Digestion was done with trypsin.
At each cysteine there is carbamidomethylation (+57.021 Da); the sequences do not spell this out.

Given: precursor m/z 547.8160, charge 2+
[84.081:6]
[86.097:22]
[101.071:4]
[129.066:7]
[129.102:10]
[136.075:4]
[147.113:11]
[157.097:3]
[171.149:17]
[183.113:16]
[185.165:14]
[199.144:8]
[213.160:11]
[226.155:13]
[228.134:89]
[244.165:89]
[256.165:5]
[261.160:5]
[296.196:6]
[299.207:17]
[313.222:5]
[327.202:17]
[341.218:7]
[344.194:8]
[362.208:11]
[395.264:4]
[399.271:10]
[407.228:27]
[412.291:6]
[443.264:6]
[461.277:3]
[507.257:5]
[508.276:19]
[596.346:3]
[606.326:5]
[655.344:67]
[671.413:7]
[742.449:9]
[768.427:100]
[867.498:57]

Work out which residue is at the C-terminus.
Lysine (K).

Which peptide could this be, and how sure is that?
- AGVVLFTYPK: 99%

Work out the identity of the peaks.
147.11 -> y(1), 244.17 -> y(2), 407.23 -> y(3), 508.28 -> y(4), 655.34 -> y(5), 768.43 -> y(6), 867.50 -> y(7), 129.07 -> b(2), 228.13 -> b(3), 327.20 -> b(4), 129.10 -> y(1)-H2O, 226.16 -> y(2)-H2O, 101.07 -> a(2), 299.21 -> a(4), 157.10 -> int. GV, 171.15 -> int. VV-CO, 185.17 -> int. VL-CO, 199.14 -> int. VV, 213.16 -> int. VL, 256.17 -> int. GVV, 261.16 -> int. LF, 344.19 -> int. LFT-H2O, 362.21 -> int. LFT, 461.28 -> int. VLFT, 84.08 -> imm. K-NH3, 86.10 -> imm. L/I, 136.08 -> imm. Y

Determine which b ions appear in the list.
b2, b3 and b4.